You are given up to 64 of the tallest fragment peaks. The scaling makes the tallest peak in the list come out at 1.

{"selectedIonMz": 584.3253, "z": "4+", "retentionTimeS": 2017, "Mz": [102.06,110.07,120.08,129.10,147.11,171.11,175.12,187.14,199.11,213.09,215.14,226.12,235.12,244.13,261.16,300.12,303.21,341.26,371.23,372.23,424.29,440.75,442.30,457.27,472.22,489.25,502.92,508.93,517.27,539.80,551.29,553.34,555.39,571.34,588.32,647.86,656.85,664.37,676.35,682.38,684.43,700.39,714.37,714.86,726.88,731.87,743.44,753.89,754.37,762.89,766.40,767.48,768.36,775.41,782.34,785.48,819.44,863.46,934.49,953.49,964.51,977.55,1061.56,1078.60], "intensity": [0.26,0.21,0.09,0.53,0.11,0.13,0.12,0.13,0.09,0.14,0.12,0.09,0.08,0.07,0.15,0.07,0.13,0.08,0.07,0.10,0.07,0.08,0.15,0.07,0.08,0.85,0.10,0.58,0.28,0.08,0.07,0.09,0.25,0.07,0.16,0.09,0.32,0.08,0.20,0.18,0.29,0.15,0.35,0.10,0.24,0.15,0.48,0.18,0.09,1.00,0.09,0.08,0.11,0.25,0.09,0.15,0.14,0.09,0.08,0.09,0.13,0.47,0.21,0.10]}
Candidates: {"KVITIETPTGELVDHLVPMNK": "99%"}
Modifications: none; Formula: C104H176N26O32S; Backbone bonds with an ion: 12 of 20; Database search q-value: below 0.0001; Measured neutral mass: 2333.272 Da; Stretches of unproven order: K1-I3, G10-V13, D14-L16, P18-M19
Peaks accounted for:
| m/z | ion |
|---|---|
| 489.25 | y4 |
| 129.10 | y1-H2O |
| 684.43 | b6 |
| 517.27 | y14+++ |
| 102.06 | imm(E) |
| 775.41 | y14++ |
| 555.39 | b5 |
| 726.88 | y13++ |
| 110.07 | imm(H) |
| 676.35 | y12++ |
| 588.32 | y5 |
| 442.30 | b4 |
| 785.48 | b7 |
| 261.16 | y2 |
| 147.11 | y1 |
| 953.49 | y8 |
| 766.40 | y14-H2O++ |
| 341.26 | b3 |
| 424.29 | b4-H2O |
| 244.13 | y2-NH3 |
| 457.27 | internal ITIE |
Likely co-fragmented peptide: VGSILTELPDSFTPHPTLEKR, charge 4, m/z 585.07; its peaks: y1 175.12, y2 303.21, b6 571.34, b7 700.39, y6 743.44, y8 977.55, y9 1078.60

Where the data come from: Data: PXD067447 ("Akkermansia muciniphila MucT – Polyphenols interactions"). Source species: Akkermansia muciniphila ATCC BAA-835. Sample conditions: strain: MucT (ATCC BAA-835); material: cells; medium: basal medium; treatment: vehicle control; time: 12 h. Proteolytic enzyme: trypsin. Precursors were fragmented using HCD; instrument: Orbitrap Exploris 480.